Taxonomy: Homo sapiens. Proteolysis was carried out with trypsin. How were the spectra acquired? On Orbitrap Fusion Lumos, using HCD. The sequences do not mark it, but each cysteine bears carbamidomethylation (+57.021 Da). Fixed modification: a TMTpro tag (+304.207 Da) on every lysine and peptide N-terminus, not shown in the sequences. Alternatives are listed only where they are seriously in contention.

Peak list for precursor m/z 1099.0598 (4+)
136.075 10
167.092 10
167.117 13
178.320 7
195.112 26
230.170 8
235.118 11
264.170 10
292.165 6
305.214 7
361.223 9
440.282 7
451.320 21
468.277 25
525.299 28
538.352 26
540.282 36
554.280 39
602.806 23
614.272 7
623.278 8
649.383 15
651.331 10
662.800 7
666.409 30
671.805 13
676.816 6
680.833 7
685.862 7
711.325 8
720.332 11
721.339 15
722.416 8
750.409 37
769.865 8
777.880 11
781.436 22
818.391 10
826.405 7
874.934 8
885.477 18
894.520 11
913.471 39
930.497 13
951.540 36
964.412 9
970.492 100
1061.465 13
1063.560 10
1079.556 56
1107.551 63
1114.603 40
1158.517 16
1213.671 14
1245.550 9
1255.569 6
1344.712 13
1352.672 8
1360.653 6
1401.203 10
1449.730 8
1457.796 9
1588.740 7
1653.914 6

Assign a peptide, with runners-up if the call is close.
YGPQYGHPPPPPPPPEYGPHADSPVLMVYGLDQSK
Chance of being right: 0.99

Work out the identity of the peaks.
Y immonium at 136.075 | int. PP-CO at 167.117 | int. PP at 195.112 | int. HP at 235.118 | int. PPP at 292.165 | tag ion at 305.214 | a1 at 440.282 | y1 at 451.320 | b1 at 468.277 | b2 at 525.299 | y2 at 538.352 | b7++ at 554.280 | b8++ at 602.806 | y3-NH3 at 649.383 | b9++ at 651.331 | y3 at 666.409 | a4 at 722.416 | b4 at 750.409 | y4 at 781.436 | a5 at 885.477 | y5 at 894.520 | b5 at 913.471 | y6 at 951.540 | b6 at 970.492 | a7 at 1079.556 | b7 at 1107.551 | y7 at 1114.603 | y8 at 1213.671 | y9 at 1344.712 | y22++ at 1352.672 | y23++ at 1401.203 | y24++ at 1449.730 | y10 at 1457.796 | y12 at 1653.914